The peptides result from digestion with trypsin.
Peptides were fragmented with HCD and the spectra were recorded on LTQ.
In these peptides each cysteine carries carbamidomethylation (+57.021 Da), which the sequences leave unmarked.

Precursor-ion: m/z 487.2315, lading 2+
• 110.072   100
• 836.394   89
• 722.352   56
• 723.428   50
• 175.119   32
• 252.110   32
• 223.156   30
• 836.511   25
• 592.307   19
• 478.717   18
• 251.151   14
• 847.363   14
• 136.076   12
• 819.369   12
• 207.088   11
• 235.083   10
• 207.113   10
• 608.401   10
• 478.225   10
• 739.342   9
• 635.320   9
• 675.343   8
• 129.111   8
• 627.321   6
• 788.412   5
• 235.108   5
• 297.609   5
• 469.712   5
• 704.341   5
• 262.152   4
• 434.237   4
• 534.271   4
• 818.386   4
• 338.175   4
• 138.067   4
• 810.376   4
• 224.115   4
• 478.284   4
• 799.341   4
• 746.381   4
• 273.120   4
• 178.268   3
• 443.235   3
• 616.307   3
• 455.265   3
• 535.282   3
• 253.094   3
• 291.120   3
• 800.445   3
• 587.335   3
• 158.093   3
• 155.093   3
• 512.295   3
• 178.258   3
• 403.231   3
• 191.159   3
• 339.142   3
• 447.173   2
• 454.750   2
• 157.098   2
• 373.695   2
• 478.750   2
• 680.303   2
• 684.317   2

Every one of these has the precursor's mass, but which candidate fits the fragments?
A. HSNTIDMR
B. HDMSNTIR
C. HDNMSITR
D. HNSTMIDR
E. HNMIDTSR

Candidate D. Matches among the b and y ions: 6 for A, 4 for B, 4 for C, 10 for D and 7 for E.

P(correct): 0.99
Fragment assignments: 175.119 is y1, 403.231 is y3, 534.271 is y4, 635.320 is y5, 722.352 is y6, 836.394 is y7, 252.110 is b2, 339.142 is b3, 684.317 is b6, 799.341 is b7, 158.093 is y1-NH3, 273.120 is y2-NH3, 704.341 is y6-H2O, 818.386 is y7-H2O, 819.369 is y7-NH3, 235.083 is b2-NH3, 224.115 is a2, 478.225 is prec-H2O++, 478.717 is prec-NH3++, 110.072 is imm(H)
Probably mixed in: YAM[+15.9949]GTSTAR [z=2] - 235.108 is b2, 434.237 is y4, 535.282 is y5, 592.307 is y6, 739.342 is y7, 810.376 is y8